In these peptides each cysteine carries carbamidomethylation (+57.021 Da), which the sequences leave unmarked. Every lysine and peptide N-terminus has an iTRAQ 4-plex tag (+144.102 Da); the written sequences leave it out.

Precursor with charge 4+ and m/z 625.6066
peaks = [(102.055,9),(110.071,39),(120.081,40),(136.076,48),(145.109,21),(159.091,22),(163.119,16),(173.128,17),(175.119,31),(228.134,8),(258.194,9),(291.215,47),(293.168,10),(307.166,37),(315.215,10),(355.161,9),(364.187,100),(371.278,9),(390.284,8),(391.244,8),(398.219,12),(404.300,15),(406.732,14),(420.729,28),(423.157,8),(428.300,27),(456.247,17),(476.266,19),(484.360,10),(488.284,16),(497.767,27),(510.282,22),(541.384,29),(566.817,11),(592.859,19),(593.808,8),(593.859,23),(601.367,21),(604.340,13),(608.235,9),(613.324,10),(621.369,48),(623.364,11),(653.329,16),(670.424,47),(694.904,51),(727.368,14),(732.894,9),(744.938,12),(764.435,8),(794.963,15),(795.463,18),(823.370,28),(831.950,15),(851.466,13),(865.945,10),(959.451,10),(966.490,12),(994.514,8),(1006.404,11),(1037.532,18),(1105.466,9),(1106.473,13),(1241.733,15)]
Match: MSLHNLATVFGPTLLRPSEK, probability 99%
Modifications: only the fixed ones; Monoisotopic mass: 2498.3923 Da; Taxon: Mus musculus
Interpreted peaks: 102.055: imm(E); 110.071: imm(H); 120.081: imm(F); 145.109: tag ion; 228.134: internal NL; 291.215: y1; 307.166: b4++; 364.187: b5++; 420.729: b6++; 456.247: b7++; 476.266: b3; 497.767: b8-H2O++; 592.859: y9++; 604.340: y4; 613.324: b4; 621.369: y10++; 694.904: y11++; 727.368: b5; 794.963: y13++; 795.463: y13++ M+1; 1241.733: y10

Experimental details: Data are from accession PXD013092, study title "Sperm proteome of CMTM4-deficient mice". Organism of origin: Mus musculus. Proteins were subjected to digestion with trypsin. Spectra from Q Exactive.